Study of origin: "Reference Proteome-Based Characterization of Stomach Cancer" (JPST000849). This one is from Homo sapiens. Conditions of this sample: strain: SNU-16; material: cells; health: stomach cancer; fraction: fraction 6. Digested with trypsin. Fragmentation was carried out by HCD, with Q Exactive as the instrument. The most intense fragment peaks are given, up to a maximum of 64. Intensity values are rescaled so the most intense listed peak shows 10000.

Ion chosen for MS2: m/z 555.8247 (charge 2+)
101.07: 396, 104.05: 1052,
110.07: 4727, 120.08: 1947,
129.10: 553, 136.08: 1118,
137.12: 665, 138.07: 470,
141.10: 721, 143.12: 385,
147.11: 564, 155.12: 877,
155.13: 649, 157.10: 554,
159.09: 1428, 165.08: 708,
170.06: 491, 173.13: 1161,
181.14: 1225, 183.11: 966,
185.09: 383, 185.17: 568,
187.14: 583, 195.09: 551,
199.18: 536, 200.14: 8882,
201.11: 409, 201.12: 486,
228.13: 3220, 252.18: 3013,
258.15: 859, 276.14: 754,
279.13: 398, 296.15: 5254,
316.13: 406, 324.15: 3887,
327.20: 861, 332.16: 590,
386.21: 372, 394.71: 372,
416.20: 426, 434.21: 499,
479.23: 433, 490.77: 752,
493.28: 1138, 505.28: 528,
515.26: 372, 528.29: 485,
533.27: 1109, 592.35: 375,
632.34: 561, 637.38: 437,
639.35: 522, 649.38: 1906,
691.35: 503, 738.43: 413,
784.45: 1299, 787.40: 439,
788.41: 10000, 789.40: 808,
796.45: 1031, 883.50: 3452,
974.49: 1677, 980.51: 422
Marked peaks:
| m/z | ion |
|---|---|
| 101.07 | Imm-Q |
| 120.08 | Imm-F |
| 137.12 | y1-H2O |
| 155.13 | y1 |
| 200.14 | a2 |
| 228.13 | b2 |
| 252.18 | y2 |
| 258.15 | SAV internal |
| 327.20 | b3 |
| 386.21 | QSAV internal |
| 434.21 | FQSA internal |
| 637.38 | y6 |
| 784.45 | y7 |
Putative peptide: NIVFQSAVPK(+8) [45%]